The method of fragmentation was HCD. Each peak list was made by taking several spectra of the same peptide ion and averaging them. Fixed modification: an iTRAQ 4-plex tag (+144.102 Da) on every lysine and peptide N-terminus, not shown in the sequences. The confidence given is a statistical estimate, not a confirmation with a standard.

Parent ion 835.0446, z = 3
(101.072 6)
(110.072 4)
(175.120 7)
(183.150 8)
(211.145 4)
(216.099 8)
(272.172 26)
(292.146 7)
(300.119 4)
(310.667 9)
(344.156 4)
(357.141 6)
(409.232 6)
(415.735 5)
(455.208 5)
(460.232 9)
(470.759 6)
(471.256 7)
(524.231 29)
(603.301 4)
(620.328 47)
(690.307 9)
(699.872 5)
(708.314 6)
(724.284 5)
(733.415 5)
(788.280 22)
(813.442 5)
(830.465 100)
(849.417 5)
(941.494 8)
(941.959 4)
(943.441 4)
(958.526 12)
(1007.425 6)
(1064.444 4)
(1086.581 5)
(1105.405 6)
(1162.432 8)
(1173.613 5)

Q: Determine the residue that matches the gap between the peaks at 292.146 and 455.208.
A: A gap of 163.062 fits tyrosine (Y), residue mass 163.063.

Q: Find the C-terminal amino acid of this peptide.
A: Arginine (R)

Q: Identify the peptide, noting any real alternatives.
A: M[+15.9949]YS[+79.9663]PSPSDGPASQQPLPNHPR (prob. 0.85); alternatively M[+15.9949]YSPS[+79.9663]PSDGPASQQPLPNHPR (prob. 0.10)
Too few site-determining ions to place the modification firmly.

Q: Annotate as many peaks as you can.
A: {"y_1": 175.12, "y_2": 272.17, "y_3": 409.23, "y_5": 620.33, "y_5++": 310.67, "y_6": 733.42, "y_7": 830.47, "y_7++": 415.74, "y_8": 958.53, "y_9": 1086.58, "y_10": 1173.61, "y_13++": 699.87, "y_16++": 849.42, "b_1": 292.15, "b_2": 455.21, "b_8": 1105.41, "b_9": 1162.43, "y_5-NH3": 603.30, "y_7-NH3": 813.44, "y_8-NH3++": 471.26, "b_3-H3PO4": 524.23, "b_5-H3PO4": 708.31, "b_5-H2O": 788.28, "b_8-H3PO4": 1007.43, "b_9-H3PO4": 1064.44, "PL-CO internal": 183.15, "PL internal": 211.15, "SQ internal": 216.10, "PSD internal": 300.12, "SQQ internal": 344.16, "PSDG internal": 357.14, "Imm-Q": 101.07, "Imm-H": 110.07}